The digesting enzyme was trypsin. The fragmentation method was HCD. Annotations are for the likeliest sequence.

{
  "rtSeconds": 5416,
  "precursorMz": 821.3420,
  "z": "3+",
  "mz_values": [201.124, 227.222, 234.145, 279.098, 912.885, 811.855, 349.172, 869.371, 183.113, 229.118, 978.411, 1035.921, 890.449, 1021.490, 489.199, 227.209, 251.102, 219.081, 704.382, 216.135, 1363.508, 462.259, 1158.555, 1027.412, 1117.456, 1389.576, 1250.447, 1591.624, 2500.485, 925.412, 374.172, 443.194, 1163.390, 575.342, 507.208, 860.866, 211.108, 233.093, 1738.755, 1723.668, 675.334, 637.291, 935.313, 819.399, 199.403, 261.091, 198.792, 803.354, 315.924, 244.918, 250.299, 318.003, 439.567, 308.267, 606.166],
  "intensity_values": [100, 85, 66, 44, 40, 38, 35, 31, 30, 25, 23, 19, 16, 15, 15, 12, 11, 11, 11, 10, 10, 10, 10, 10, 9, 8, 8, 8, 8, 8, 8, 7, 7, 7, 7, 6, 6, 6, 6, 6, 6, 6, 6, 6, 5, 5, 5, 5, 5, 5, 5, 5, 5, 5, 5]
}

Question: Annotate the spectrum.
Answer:
a2+: 201.124
b2-H2O+: 211.108
y2-H2O+: 216.135
int(MS): 219.081
b2+: 229.118
y2+: 234.145
int(YD-CO): 251.102
int(YD): 279.098
y3+: 349.172
b3-H2O+: 374.172
y4+: 462.259
b4-H2O+: 489.199
b4+: 507.208
y5+: 575.342
y11++: 637.291
y6+: 704.382
y14++: 811.855
y15-NH3++: 860.866
y15++: 869.371
y8+: 890.449
y16++: 912.885
y17++: 978.411
y9+: 1021.490
y18-NH3++: 1027.412
y18++: 1035.921
y19++: 1117.456
y10+: 1158.555

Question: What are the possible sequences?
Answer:
1. EVYDMSN[Deamidated]GYEDHMADELIDSK [firm, 99%]

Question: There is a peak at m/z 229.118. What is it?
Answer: The signal at m/z 229.118 corresponds to b2+, namely the first 2 residues (EV), charge 1+.

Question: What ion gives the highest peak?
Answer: At m/z 201.124 the ion is a2+, which denotes the first 2 residues (EV), charge 1+, minus CO.

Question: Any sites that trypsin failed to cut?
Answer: No, none.

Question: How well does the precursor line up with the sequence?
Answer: The error is +4.2 ppm relative to the theoretical m/z of 821.3385.